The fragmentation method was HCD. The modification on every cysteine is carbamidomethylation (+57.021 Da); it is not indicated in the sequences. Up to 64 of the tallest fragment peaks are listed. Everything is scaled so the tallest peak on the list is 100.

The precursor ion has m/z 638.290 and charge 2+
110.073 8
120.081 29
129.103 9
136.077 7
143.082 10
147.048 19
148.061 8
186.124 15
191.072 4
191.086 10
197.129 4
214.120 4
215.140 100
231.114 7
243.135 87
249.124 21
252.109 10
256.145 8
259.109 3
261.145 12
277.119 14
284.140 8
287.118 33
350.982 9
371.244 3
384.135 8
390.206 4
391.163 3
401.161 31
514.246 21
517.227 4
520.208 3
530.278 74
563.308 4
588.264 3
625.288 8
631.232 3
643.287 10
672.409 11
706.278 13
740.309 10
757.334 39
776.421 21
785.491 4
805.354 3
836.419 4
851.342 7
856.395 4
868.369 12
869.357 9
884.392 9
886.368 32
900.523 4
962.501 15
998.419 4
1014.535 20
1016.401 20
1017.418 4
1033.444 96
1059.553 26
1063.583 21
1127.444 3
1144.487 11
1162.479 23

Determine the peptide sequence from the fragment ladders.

The uncharged mass of the precursor at m/z 638.290 (2+) is 1274.565 Da.

The y ions, taken from the C-terminus, build up from water plus a proton (19.018):
y2 287.118: +268.100 = a mass that would fit H + M
y3 401.161: +114.043 = N
y4 514.246: +113.085 = L/I
y5 643.287: +129.041 = E
y6 757.334: +114.047 = N
y7 886.368: +129.034 = E
y8 1033.444: +147.076 = F
y9 1162.479: +129.035 = E
MH+ exceeds the last y ion by 113.09, corresponding to L/I

b ions: N-terminus first, starting mass one proton (1.007):
b2 243.135: +242.128 = a mass that would fit E + L/I, or K + N
b3 390.206: +147.071 = F

Sequence with mass gaps: LEFENELN<268.100>. Each L may be isoleucine.

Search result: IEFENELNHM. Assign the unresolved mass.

HM weighs 268.099, for the gap of 268.100.
The peptide's calculated mass is 1274.560 Da.

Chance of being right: 99%
Marked peaks: 110.073 [immonium H]; 120.081 [immonium F]; 215.140 [a2+]; 243.135 [b2+]; 249.124 [int(EF-CO)]; 252.109 [int(NH)]; 259.109 [int(EF-H2O)]; 277.119 [int(EF)]; 287.118 [y2+]; 384.135 [y3-NH3+]; 390.206 [b3+]; 391.163 [int(FEN)]; 401.161 [y3+]; 514.246 [y4+]; 517.227 [y8++]; 520.208 [int(EFEN)]; 643.287 [y5+]; 740.309 [y6-NH3+]; 757.334 [y6+]; 868.369 [y7-H2O+]; 869.357 [y7-NH3+]; 886.368 [y7+]; 1033.444 [y8+]; 1144.487 [y9-H2O+]; 1162.479 [y9+]